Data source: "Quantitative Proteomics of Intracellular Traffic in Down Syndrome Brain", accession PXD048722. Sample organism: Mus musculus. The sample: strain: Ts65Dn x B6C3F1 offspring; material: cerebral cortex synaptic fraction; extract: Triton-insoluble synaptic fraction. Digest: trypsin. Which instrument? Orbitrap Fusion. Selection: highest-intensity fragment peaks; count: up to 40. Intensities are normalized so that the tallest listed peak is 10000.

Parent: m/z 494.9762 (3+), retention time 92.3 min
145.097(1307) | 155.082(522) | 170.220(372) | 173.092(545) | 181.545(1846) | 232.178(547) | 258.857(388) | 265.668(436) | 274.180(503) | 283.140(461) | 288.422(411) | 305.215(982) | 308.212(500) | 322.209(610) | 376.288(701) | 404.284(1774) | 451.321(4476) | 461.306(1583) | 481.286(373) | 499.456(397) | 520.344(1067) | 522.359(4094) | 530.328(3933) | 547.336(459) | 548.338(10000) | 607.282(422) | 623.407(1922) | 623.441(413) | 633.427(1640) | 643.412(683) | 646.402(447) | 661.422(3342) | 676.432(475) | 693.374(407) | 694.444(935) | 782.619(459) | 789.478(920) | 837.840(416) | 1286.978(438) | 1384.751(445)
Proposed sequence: [+304.2071]-VGSLQATAK[+304.2071], 99%
Modified residues: a TMTpro tag on the N-terminus and a TMTpro tag on K9
Matched intensity: 79%
Bond coverage: 8 of 8
Stretches of unproven order: none
Ions assigned:
548.338  b3
451.321  y1
522.359  y2
530.328  b3-H2O
661.422  b4
623.407  y3
404.284  b1
633.427  a4
461.306  b2
145.097  AT-CO internal
520.344  a3
305.215  intact tag
694.444  y4
789.478  b5
376.288  a1
643.412  b4-H2O
173.092  AT internal
155.082  AT-H2O internal
676.432  y4-H2O